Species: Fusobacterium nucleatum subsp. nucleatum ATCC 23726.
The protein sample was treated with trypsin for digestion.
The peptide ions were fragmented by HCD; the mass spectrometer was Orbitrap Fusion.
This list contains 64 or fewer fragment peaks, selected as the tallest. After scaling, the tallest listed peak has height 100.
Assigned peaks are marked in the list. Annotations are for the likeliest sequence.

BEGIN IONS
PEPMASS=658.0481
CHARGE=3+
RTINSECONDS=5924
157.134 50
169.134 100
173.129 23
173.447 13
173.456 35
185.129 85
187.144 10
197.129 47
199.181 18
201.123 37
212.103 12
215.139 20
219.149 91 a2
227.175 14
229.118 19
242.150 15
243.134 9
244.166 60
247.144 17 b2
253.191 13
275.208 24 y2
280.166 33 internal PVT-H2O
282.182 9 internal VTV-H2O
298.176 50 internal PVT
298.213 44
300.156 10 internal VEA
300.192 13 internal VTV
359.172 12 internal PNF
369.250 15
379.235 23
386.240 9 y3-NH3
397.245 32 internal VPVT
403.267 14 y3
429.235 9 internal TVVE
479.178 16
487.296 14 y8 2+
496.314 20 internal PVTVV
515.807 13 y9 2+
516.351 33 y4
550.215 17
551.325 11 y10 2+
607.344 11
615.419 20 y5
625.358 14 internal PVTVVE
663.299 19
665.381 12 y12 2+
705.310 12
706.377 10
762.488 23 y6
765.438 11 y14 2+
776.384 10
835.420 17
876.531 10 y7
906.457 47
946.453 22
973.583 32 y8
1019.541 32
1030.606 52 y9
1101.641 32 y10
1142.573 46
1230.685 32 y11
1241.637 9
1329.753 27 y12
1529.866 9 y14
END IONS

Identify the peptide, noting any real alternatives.
FVPVTVVEAGPNFVLQKK
How sure: high, 99%

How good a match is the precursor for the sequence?
m/z calculated: 658.0471. Resulting error: +1.6 ppm.

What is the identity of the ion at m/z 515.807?
The ion y9 2+ accounts for m/z 515.807: the last 9 residues (GPNFVLQKK), charge 2+.

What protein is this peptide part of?
Large ribosomal subunit protein uL3 (rplC, Q8RIF5), residues 20 to 37.

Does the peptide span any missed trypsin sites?
Yes; the enzyme missed 1, after K17.